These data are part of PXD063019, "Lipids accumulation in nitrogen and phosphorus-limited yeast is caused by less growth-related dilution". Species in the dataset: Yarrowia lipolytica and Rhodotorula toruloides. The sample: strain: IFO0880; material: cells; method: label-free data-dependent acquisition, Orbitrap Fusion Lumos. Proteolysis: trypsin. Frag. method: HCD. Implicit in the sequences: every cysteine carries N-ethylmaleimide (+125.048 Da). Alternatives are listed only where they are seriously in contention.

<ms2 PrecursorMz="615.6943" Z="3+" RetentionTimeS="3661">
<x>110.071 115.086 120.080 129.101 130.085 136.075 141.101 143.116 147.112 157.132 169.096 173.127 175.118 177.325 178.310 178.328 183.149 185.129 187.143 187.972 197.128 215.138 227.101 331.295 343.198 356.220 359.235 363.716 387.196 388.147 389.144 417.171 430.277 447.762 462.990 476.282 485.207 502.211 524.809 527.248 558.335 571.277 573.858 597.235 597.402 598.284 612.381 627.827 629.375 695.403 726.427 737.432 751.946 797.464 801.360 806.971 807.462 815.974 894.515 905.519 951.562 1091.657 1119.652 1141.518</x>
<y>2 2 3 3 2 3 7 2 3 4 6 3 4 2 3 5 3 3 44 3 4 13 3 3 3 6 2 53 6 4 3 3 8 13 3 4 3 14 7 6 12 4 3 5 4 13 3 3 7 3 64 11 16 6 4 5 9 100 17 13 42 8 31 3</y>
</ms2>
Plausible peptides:
#1 TIQLRPLEPAPAQALAR - 99%
Mods: none | Elemental formula: C82H141N25O23 | Calculated mass: 1844.0632 Da | Error: -1.2 ppm | Explained intensity: 77% | Bonds covered: 12 of 16 | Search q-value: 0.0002 | Measured neutral mass: 1844.061 Da | Residues the ladder does not order: T1-I2, P6-E8, L15-A16
Peak identities: 175.118 -> y1, 359.235 -> y3, 430.277 -> y4, 558.335 -> y5, 629.375 -> y6, 726.427 -> y7, 363.716 -> y7++, 797.464 -> y8, 894.515 -> y9, 447.762 -> y9++, 695.403 -> y13++, 751.946 -> y14++, 815.974 -> y15++, 215.138 -> b2, 343.198 -> b3, 612.381 -> b5, 951.562 -> b8, 476.282 -> b8++, 524.809 -> b9++, 1119.652 -> b10, 806.971 -> y15-H2O++, 807.462 -> y15-NH3++, 197.128 -> b2-H2O, 187.143 -> a2, 1091.657 -> a10, 141.101 -> internal PA-CO, 157.132 -> internal AL-CO, 169.096 -> internal PA, 185.129 -> internal AL, 227.101 -> internal EP